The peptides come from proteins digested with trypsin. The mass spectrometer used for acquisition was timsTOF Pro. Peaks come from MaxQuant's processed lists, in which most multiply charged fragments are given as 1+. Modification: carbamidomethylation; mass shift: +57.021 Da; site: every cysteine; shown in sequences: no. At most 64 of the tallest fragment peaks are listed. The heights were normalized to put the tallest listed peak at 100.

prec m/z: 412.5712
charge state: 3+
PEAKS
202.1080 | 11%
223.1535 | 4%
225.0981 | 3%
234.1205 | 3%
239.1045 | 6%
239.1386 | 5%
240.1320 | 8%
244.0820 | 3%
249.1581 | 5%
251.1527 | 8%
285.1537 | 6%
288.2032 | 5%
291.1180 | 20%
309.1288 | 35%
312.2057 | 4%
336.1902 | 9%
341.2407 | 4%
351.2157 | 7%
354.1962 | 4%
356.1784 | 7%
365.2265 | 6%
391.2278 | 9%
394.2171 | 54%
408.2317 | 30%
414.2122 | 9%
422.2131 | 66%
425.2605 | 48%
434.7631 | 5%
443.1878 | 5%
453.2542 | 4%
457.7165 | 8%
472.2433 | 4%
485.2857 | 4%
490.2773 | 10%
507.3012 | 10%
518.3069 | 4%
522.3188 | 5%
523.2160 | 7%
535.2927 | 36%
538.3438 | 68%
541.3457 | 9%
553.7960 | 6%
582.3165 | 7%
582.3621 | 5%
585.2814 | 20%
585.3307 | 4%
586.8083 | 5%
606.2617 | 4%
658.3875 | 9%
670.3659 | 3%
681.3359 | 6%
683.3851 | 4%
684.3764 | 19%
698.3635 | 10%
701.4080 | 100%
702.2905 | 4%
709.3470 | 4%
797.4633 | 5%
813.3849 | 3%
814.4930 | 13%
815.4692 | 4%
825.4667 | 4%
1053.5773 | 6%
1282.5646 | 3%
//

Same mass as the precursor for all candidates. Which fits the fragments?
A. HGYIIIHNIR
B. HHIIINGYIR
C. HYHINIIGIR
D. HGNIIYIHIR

Candidate D: HGNIIYIHIR.

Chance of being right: 99%
Marked peaks: 701.4080 [y_5], 538.3438 [y_4], 422.2131 [b_4], 394.2171 [a_4], 425.2605 [y_3], 535.2927 [b_5], 309.1288 [b_3], 408.2317 [y_3-NH3], 291.1180 [b_3-H2O], 684.3764 [y_5-NH3], 814.4930 [y_6], 507.3012 [a_5], 698.3635 [b_6], 414.2122 [int(YIH)], 681.3359 [b_6-NH3], 285.1537 [int(GNI)], 797.4633 [y_6-NH3], 288.2032 [y_2], 670.3659 [a_6]